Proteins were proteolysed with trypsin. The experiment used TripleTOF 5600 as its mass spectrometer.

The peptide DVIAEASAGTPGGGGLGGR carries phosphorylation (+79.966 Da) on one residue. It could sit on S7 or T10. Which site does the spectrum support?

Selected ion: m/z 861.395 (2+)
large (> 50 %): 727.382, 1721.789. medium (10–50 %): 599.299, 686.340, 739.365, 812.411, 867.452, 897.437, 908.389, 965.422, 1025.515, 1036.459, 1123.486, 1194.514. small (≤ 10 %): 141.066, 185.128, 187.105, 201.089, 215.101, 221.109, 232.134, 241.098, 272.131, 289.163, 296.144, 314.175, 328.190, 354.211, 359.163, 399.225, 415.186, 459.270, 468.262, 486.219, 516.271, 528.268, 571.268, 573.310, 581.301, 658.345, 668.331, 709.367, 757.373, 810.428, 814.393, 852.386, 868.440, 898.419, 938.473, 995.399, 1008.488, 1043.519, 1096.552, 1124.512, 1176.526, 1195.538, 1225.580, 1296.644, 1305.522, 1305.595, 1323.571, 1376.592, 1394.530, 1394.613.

T10, not S7, is consistent with b(7) at 686.340, y(11) at 965.422 and y(12) at 1036.459. Result: site T10, DVIAEASAGT[Phospho]PGGGGLGGR.

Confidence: near certain, 99%
Peaks accounted for:
185.128: int(IA)
187.105: a(2)
215.101: b(2)
272.131: y(3)-NH3
289.163: y(3)
328.190: b(3)
399.225: b(4)
459.270: y(5)
528.268: b(5)
573.310: y(7)
581.301: b(6)-H2O
599.299: b(6)
658.345: a(7)
668.331: b(7)-H2O
686.340: b(7)
727.382: y(9)
739.365: b(8)-H2O
757.373: b(8)
810.428: y(10)-H3PO4
812.411: p-H3PO4 2+
814.393: b(9)
852.386: p-H2O 2+
867.452: y(11)-H3PO4
897.437: b(10)-H3PO4
908.389: y(10)
938.473: y(12)-H3PO4
965.422: y(11)
995.399: b(10)
1025.515: y(13)-H3PO4
1036.459: y(12)
1096.552: y(14)-H3PO4
1123.486: y(13)
1176.526: y(14)-H2O
1194.514: y(14)
1225.580: y(15)-H3PO4
1296.644: y(16)-H3PO4
1323.571: y(15)
1376.592: y(16)-H2O
1394.613: y(16)
1721.789: p